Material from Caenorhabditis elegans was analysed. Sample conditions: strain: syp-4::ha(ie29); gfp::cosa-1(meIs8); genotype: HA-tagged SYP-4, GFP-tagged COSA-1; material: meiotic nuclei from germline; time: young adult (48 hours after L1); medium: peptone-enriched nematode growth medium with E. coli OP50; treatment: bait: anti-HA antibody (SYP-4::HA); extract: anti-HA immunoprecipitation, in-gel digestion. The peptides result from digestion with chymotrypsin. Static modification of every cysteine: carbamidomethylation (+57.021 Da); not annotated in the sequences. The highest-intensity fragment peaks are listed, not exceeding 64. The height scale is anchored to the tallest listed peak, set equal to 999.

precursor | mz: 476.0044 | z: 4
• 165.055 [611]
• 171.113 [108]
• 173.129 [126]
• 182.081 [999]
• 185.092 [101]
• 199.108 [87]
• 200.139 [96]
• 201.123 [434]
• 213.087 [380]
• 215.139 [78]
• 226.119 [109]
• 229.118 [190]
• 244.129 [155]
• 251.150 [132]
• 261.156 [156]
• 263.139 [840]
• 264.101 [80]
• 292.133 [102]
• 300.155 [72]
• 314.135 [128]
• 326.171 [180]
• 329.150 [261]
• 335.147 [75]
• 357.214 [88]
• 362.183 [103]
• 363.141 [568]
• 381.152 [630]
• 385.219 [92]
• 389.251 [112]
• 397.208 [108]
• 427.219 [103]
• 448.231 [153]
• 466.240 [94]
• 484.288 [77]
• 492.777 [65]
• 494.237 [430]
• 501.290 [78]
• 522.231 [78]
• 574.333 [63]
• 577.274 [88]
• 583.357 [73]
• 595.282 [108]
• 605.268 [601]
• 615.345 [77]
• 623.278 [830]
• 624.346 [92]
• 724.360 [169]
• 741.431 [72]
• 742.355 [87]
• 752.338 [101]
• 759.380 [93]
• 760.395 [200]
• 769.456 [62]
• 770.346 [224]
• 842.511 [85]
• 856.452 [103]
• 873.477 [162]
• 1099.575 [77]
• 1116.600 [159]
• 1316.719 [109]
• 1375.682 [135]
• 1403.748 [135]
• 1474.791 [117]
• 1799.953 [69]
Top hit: TPDLASSIDKLGENAKKN - 0.99
PTMs: none
Intensity explained: 18%
Bond coverage: 14 of 17
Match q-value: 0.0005
Measured neutral mass: 1899.988 Da
Residues the ladder does not order: G12-E13, N14-A15, K17-N18
Annotated peaks:
• 165.055 [611] "?"
• 171.113 [108] "a2"
• 173.129 [126] "?"
• 182.081 [999] "?"
• 185.092 [101] "?"
• 199.108 [87] "b2"
• 200.139 [96] "?"
• 201.123 [434] "?"
• 213.087 [380] "?"
• 215.139 [78] "?"
• 226.119 [109] "?"
• 229.118 [190] "?"
• 244.129 [155] "y2-NH3"
• 251.150 [132] "?"
• 261.156 [156] "y2"
• 263.139 [840] "?"
• 264.101 [80] "?"
• 292.133 [102] "?"
• 300.155 [72] "?"
• 314.135 [128] "b3"
• 326.171 [180] "?"
• 329.150 [261] "?"
• 335.147 [75] "?"
• 357.214 [88] "?"
• 362.183 [103] "?"
• 363.141 [568] "?"
• 381.152 [630] "?"
• 385.219 [92] "?"
• 389.251 [112] "y3"
• 397.208 [108] "?"
• 427.219 [103] "b4"
• 448.231 [153] "?"
• 466.240 [94] "?"
• 484.288 [77] "?"
• 492.777 [65] "y9-NH3²⁺"
• 494.237 [430] "?"
• 501.290 [78] "y9²⁺"
• 522.231 [78] "?"
• 574.333 [63] "y5"
• 577.274 [88] "?"
• 583.357 [73] "?"
• 595.282 [108] "?"
• 605.268 [601] "?"
• 615.345 [77] "y11²⁺"
• 623.278 [830] "?"
• 624.346 [92] "?"
• 724.360 [169] "?"
• 741.431 [72] "?"
• 742.355 [87] "?"
• 752.338 [101] "?"
• 759.380 [93] "?"
• 760.395 [200] "y7"
• 769.456 [62] "?"
• 770.346 [224] "?"
• 842.511 [85] "?"
• 856.452 [103] "y8-NH3"
• 873.477 [162] "y8"
• 1099.575 [77] "y10-NH3"
• 1116.600 [159] "y10"
• 1316.719 [109] "y12"
• 1375.682 [135] "?"
• 1403.748 [135] "y13"
• 1474.791 [117] "y14"
• 1799.953 [69] "y17"